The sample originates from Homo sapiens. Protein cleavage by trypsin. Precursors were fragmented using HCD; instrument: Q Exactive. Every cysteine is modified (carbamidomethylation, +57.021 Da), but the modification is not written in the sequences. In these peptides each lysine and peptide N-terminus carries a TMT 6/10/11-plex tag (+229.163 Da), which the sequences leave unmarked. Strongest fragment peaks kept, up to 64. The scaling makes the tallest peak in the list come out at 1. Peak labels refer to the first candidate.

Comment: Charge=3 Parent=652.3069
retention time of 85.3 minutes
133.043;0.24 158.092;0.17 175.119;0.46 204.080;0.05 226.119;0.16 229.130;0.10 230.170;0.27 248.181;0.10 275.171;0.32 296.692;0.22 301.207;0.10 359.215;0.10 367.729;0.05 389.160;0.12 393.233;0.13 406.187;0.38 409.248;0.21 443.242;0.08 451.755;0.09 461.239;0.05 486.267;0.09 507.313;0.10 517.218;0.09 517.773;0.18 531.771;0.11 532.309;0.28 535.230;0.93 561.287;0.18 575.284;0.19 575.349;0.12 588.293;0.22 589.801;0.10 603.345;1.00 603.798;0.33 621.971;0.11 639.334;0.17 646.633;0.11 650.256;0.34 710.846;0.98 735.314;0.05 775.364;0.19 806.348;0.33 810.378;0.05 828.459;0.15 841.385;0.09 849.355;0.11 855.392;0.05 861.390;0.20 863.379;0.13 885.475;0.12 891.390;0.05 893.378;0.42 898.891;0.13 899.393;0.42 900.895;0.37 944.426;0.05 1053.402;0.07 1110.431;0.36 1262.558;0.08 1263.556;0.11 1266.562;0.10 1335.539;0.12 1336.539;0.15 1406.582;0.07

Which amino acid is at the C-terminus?
Arginine [R].

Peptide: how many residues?
Its length is 15 residues.

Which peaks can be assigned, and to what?
  175.12 y1+
  406.19 y3+
  535.23 y4+
  650.26 y5+
  806.35 y7+
  893.38 y8+
  1053.40 y9+
  1110.43 y10+
  1335.54 y12+
  1406.58 y13+
  393.23 b1+
  275.17 b2++
  359.22 b4++
  451.76 b6++
  531.77 b7++
  575.28 b8++
  603.80 b9++
  710.85 b11++
  775.36 b12++
  158.09 y1-NH3+
  229.13 y2-NH3+
  389.16 y3-NH3+
  517.22 y4-H2O+
  532.31 b2-NH3+
  603.35 b3-NH3+
  828.46 b5-NH3+
  885.48 b6-NH3+
  443.24 b6-NH3++
  646.63 prec-NH3+++
  226.12 int PQ
  133.04 imm. C(cam)
  230.17 whole tag
  1336.54 y12+ 13C

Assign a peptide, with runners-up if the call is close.
* YRAPQGCSGVDECAR (high)

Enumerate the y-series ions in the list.
y1, y3, y4, y5, y7, y8, y9, y10, y12 and y13.

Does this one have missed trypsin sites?
Count: 1. Location: after R2.

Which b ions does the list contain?
b1, b2, b4, b6, b7, b8, b9, b11 and b12.